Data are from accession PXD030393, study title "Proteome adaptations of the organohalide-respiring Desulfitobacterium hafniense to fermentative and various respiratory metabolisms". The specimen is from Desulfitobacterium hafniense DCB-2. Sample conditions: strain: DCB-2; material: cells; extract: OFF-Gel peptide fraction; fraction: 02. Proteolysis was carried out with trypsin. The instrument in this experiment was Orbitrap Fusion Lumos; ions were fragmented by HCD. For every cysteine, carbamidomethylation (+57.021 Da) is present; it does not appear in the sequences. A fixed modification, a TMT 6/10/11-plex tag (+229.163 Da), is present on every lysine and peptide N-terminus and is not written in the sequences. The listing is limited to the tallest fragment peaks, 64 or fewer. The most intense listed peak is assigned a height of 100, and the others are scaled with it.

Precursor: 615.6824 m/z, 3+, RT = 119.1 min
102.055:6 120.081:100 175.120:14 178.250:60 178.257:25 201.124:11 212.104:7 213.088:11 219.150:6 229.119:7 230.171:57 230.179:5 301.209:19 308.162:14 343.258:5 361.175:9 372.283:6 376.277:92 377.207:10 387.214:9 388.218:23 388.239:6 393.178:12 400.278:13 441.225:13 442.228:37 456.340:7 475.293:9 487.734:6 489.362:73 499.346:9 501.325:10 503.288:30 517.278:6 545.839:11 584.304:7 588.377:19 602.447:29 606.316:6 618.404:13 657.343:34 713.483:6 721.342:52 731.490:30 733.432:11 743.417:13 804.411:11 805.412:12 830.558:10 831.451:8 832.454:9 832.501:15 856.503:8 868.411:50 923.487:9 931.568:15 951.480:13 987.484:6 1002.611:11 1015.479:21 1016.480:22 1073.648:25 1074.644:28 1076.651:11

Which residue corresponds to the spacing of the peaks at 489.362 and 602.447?
The residue matching the gap of 113.085 is leucine or isoleucine (L/I), residue mass 113.084.

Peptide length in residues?
11 residues long.

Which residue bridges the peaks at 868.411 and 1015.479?
Subtraction gives 147.068, which matches the residue mass of phenylalanine (F) (147.068).

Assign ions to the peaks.
- 376.28: y1
- 489.36: y2
- 602.45: y3
- 731.49: y4
- 830.56: y5
- 377.21: b1
- 606.32: b3
- 721.34: b4
- 868.41: b5
- 1015.48: b6
- 713.48: y4-H2O
- 657.34: b4-CH4SO
- 804.41: b5-CH4SO
- 951.48: b6-CH4SO
- 987.48: a6
- 102.06: imm. E
- 120.08: imm. F
- 230.17: whole tag
- 1016.48: b6 isotope

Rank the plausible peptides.
M(ox)TQDFFVELLK (confident)

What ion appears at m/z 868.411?
The identity of the m/z 868.411 peak is b5: the first 5 residues (MTQDF), charge 1+.

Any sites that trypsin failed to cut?
There are none.

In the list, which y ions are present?
y1, y2, y3, y4 and y5.